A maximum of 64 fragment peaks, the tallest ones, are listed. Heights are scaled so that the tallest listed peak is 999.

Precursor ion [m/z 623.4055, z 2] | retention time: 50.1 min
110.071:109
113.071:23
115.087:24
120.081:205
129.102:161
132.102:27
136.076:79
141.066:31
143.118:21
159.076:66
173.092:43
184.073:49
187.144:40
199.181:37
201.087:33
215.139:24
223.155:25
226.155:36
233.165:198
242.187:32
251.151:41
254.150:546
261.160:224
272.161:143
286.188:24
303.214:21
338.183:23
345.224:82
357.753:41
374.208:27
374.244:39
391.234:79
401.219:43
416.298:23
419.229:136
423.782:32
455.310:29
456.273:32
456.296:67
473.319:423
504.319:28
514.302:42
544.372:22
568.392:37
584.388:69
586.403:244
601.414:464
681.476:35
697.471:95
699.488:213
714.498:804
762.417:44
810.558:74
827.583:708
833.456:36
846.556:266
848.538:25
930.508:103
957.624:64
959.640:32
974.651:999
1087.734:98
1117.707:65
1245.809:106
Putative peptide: GTIFIIKGLRK
Confidence in the match: 99%
Alternative assignments: none
Modified residues: none | Calculated mass: 1244.7969 Da | Precursor mass error: -0.3 ppm | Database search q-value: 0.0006 | Source protein: HLA class II histocompatibility antigen, DR alpha chain (HLA-DRA, P01903) | Location: 234-244 | Protein's organism: Homo sapiens | Measured neutral mass: 1244.796 Da | Residues the ladder does not order: G1-T2, R10-K11
Identified fragments: y8 = 974.651; y6 = 714.498; y7 = 827.583; b3-18 = 254.150; y5 = 601.414; y4 = 473.319; int IF = 261.160; F immonium = 120.081; int IF-28 = 233.165; y1-18 = 129.102; b3 = 272.161; b4 = 419.229; precursor = 1245.809; y9 = 1087.734; y6-17 = 697.471; a4 = 391.234; y7-17 = 810.558; y5-17 = 584.388; y4-17 = 456.296; b2 = 159.076; y8-17 = 957.624; b4-18 = 401.219; b5-18 = 514.302; y6^2 = 357.753; int TI-28 = 187.144; int IFI = 374.244; int IK = 242.187; b2-18 = 141.066; y4-18 = 455.310; int TI = 215.139; y2-17 = 286.188; y3 = 416.298; y9^2 = 544.372; y2 = 303.214

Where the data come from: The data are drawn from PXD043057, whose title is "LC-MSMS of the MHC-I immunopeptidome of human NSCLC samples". Source species: Homo sapiens. Conditions of this sample: material: lung tumor tissue; clinical group: non-small cell lung carcinoma; extract: MHC class I immunoprecipitation (W6/32), eluted peptides. Digestion protocol: none (no protease). Tandem mass spectra were obtained on orbitrap.